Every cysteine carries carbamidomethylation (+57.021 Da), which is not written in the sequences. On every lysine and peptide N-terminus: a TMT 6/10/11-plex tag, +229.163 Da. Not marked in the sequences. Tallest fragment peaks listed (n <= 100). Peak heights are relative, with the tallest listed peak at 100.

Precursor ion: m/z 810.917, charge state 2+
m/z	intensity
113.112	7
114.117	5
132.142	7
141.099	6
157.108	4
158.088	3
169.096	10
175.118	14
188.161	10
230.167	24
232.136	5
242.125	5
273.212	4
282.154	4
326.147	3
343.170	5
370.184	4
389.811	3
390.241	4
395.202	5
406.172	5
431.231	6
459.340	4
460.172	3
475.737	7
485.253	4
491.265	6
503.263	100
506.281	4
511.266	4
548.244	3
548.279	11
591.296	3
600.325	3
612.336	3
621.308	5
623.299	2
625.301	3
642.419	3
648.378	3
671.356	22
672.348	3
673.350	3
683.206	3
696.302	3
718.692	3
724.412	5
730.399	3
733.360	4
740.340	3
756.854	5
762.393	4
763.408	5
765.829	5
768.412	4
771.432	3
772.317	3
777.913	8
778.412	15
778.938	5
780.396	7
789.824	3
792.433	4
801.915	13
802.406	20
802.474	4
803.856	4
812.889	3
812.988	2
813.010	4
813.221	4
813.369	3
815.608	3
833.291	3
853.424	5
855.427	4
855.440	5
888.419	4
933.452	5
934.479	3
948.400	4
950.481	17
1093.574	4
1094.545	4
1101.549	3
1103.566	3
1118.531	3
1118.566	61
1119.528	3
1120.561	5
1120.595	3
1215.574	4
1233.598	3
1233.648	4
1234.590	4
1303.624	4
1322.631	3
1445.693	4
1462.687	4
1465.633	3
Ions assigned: y1 +R 175.12; y2 +G 232.14; y4 +AQ 431.23; y8 853.42; y9 +P 950.48; y9^2+ 475.74; y10^2+ +A 511.27; y11 +P 1118.57; y12 +D 1233.60; b3 +ASD 503.26; b4 +P 600.33; b5 +A 671.36; b6 +P 768.41; y1-H2O 157.11; y3-NH3 343.17; y6-NH3 625.30; y7-NH3^2+ 370.18; y9-NH3 933.45; y11-NH3 1101.55; y12-H2O 1215.57; y13-NH3 1303.62; b3-H2O 485.25; a1 273.21; parent-H2O^2+ 801.92; parent-NH3^2+ 802.41; internal PA 169.10; internal PNN 326.15
Suggested sequence: ASDPAPPNNPAQGR
Chance of being right: 99%
Monoisotopic mass: 1619.8219 Da | Bond coverage: 8 of 13 | Protein match: rRNA processing protein Rrp5/programmed cell death protein 11 (HaLaN_26130, A0A6A0A5H6) | Location: 87-100 | Order not shown by the fragments: A1-S2, P7-P10, A11-Q12

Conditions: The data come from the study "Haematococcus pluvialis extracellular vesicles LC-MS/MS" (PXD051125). Protease used: trypsin.